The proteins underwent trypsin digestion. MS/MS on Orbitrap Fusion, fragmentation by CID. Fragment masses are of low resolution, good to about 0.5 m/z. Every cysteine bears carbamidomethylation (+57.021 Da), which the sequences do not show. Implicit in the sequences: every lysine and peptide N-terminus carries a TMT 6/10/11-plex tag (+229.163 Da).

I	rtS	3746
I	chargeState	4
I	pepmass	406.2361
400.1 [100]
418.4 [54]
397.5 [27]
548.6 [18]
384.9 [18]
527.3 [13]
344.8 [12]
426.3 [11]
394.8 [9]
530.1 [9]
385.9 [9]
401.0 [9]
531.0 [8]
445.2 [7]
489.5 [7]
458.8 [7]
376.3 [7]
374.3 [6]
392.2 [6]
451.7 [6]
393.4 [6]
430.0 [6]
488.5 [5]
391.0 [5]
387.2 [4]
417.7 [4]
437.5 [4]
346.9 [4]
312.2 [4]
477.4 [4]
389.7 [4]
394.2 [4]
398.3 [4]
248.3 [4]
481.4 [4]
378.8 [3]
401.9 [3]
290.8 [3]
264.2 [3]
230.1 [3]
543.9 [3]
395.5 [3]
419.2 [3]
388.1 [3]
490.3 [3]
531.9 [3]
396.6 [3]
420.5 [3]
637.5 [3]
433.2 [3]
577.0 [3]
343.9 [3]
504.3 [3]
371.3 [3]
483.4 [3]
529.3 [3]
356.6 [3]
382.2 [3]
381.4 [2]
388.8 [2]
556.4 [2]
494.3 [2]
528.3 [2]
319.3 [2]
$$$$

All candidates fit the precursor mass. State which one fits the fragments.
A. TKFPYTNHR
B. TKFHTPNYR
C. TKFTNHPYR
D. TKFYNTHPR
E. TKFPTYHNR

Answer: A, TKFPYTNHR.

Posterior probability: 95%
Peak identities:
* 344.8 = b2²⁺
* 418.4 = b3²⁺
* 426.3 = y3
* 527.3 = y4
* 528.3 = y4 13C
* 548.6 = b5²⁺